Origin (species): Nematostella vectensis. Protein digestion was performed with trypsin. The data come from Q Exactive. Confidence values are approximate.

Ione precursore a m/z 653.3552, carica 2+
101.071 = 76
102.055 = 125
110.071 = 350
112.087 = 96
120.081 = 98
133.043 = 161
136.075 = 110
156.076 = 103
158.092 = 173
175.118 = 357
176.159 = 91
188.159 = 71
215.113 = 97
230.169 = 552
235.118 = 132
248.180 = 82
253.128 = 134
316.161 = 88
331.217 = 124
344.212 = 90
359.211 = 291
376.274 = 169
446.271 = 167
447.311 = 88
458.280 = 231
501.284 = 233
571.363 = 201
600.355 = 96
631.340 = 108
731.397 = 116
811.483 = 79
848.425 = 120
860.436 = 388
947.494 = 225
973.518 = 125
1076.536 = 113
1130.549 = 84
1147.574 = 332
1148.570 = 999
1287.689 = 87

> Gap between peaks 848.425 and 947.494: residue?
A residue mass of 99.068, that of valine (V), matches the observed gap of 99.069.

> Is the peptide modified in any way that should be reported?
Yes, the peptide is modified: a TMT 6/10/11-plex tag on the N-terminus and carbamidomethylation on C4.

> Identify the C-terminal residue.
R, that is, arginine.

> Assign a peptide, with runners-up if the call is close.
1. (+229.16)-EVLC(+57.02)ELTGR | 99%

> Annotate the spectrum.
y1 175.118
y4 446.271
y7 848.425
y8 947.494
b1 359.211
b2 458.280
b3 571.363
b4 731.397
b5 860.436
b6 973.518
y1-NH3 158.092
y2-NH3 215.113
y3-NH3 316.161
a1 331.217
imm(E) 102.055
imm(R-NH3) 112.087
imm(C(cam)) 133.043
intact tag 230.169

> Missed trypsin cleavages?
Count: 0.

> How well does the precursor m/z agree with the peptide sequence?
Calculated m/z 653.3553 implies an error of -0.2 ppm.

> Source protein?
Pyruvate dehydrogenase E1 component subunit alpha (NEMVEDRAFT_v1g233533, A7SRY1), residues 136 to 144.

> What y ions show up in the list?
y1, y4, y7 and y8.